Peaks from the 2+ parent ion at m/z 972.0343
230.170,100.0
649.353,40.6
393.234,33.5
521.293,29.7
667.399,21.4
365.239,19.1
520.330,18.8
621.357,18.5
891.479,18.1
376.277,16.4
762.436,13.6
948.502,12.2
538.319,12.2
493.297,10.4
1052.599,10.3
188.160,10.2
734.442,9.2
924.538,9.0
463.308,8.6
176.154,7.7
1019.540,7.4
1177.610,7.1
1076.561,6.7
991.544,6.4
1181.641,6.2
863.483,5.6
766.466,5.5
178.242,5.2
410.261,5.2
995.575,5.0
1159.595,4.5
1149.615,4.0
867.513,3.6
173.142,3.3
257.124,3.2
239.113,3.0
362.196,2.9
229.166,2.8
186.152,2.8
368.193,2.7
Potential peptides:
#1 [TMT6plex]-YQQLEGAGTVFGSK[TMT6plex] 99%
Formula: C82[13C]8H141N19[15N]2O26; Monoisotopic mass: 1942.0566 Da; Bonds covered: 13 of 13; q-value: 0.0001; Protein: Myb/SANT-like DNA-binding domain-containing protein 2 (MSANTD2, Q6P1R3); Location: 126-139; Protein's organism: Homo sapiens; Measured neutral mass: 1942.054 Da
Fragment assignments: cleaved tag = 230.17, int. QQ = 257.12, a_1 = 365.24, y_1 = 376.28, b_1 = 393.23, y_2 = 463.31, a_2 = 493.30, y_3 = 520.33, b_2 = 521.29, a_3 = 621.36, b_3 = 649.35, y_4 = 667.40, a_4 = 734.44, b_4 = 762.44, y_5 = 766.47, a_5 = 863.48, y_6 = 867.51, b_5 = 891.48, y_7 = 924.54, b_6 = 948.50, a_7 = 991.54, y_8 = 995.58, b_7 = 1019.54, y_9 = 1052.60, b_8 = 1076.56, a_9 = 1149.62, b_9-H2O = 1159.60, b_9 = 1177.61, y_10 = 1181.64

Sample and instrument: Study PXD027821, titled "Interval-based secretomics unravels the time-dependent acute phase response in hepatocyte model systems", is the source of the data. Origin (species): Homo sapiens. The sample: material: secretome (cell culture supernatant). Proteolysis: trypsin. Measurements were performed with Q Exactive as the instrument.